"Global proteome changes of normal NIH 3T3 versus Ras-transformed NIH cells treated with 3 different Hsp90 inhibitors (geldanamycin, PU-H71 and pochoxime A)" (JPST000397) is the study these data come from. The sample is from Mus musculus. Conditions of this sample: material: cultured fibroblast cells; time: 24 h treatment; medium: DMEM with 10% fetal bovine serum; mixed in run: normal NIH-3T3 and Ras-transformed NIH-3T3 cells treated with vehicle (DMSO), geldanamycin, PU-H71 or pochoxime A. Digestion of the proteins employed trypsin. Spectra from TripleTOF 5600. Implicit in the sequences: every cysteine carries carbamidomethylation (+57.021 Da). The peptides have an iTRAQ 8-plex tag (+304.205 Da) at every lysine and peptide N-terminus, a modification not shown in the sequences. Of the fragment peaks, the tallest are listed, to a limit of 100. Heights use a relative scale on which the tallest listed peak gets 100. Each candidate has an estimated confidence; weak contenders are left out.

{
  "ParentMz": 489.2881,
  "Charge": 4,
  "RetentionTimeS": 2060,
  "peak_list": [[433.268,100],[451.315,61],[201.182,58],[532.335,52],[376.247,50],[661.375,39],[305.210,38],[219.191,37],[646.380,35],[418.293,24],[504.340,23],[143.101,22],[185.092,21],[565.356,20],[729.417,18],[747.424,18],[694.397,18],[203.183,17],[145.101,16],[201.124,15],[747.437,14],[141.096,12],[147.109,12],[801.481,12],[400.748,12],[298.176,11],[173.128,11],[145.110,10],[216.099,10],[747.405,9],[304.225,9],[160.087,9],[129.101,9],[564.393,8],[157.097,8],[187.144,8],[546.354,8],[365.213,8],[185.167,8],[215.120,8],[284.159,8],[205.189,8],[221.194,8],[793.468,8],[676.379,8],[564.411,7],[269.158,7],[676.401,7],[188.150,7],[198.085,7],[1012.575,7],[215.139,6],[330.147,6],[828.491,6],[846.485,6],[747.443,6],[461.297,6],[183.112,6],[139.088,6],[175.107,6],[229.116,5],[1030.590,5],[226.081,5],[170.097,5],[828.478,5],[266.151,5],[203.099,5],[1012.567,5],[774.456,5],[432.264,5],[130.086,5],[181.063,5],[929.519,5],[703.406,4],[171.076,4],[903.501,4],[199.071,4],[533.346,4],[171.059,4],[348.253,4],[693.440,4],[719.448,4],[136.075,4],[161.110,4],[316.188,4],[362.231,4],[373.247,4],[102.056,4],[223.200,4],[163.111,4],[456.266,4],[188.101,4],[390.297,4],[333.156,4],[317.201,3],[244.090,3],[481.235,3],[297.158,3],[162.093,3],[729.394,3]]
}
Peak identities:
305.210	whole tag
348.253	a1
376.247	b1
433.268	b2
451.315	y1
504.340	a3
532.335	b3
565.356	y2
646.380	b4
694.397	y3
729.417	b5-H2O
747.424	b5
793.468	y4
828.478	b6-H2O
846.485	b6
Ranked matches:
- AGVNTVTTLVENK, probability 99%
Modifications: only the fixed ones | Formula: C71[13C]14H148N22[15N]2O27 | Theoretical neutral mass: 1953.1356 Da | Share of listed intensity explained: 39% | Bonds covered: 10 of 12 | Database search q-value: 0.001 | Stretches of unproven order: T7-L9